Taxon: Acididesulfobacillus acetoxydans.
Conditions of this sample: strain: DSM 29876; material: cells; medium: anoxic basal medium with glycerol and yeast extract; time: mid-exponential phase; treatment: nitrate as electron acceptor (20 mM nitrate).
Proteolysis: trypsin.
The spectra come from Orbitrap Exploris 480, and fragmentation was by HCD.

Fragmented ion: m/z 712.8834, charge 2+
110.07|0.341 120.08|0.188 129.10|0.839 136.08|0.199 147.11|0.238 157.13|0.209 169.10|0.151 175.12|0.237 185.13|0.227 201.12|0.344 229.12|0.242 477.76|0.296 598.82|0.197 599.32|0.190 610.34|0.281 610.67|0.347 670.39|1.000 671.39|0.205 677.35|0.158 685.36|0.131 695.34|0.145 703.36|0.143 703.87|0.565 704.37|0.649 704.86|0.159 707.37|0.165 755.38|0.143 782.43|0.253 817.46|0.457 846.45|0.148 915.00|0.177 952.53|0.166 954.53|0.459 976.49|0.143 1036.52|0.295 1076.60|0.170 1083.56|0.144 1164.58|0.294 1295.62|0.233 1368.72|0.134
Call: EVLEHFPGEVLR (99%)
PTMs: none
Chemical formula: C65H101N17O19
Theoretical neutral mass: 1423.7460 Da
Cleavages seen: 6 of 11
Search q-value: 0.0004
Stretches of unproven order: E1-V2, P7-L11
What each peak is:
110.07,imm(H)
120.08,imm(F)
175.12,y1
201.12,a2
229.12,b2
477.76,y8++
598.82,y10++
670.39,y6
703.87,prec-H2O++
704.37,prec-NH3++
755.38,b6
817.46,y7
954.53,y8
1083.56,y9